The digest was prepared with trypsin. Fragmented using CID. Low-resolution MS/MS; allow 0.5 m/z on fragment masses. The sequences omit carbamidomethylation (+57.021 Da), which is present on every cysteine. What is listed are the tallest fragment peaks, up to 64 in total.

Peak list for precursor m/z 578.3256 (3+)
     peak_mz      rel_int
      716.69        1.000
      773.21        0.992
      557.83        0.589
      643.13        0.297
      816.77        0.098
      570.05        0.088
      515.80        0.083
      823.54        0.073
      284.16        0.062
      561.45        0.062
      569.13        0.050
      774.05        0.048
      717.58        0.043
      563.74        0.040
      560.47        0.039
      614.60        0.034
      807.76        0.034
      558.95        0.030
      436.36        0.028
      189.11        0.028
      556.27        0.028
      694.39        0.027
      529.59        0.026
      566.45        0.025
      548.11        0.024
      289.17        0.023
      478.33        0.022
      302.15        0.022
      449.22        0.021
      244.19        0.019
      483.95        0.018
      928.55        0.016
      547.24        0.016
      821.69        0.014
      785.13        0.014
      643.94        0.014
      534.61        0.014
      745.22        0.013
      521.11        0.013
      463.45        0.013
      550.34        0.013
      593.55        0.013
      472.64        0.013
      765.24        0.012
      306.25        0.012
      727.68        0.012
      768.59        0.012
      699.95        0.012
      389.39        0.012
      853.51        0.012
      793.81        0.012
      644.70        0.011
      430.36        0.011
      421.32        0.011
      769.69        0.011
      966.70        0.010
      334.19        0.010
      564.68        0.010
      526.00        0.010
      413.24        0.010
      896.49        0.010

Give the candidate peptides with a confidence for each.
TSIFGGIIALNREVDK
Certainty: 99%

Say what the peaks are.
189.11 -> b(2); 284.16 -> b(3)-H2O; 302.15 -> b(3); 449.22 -> b(4); 515.80 -> y(14) 3+; 529.59 -> y(9) 2+; 614.60 -> y(11) 2+; 643.13 -> y(12) 2+; 716.69 -> y(13) 2+; 773.21 -> y(14) 2+; 816.77 -> y(15) 2+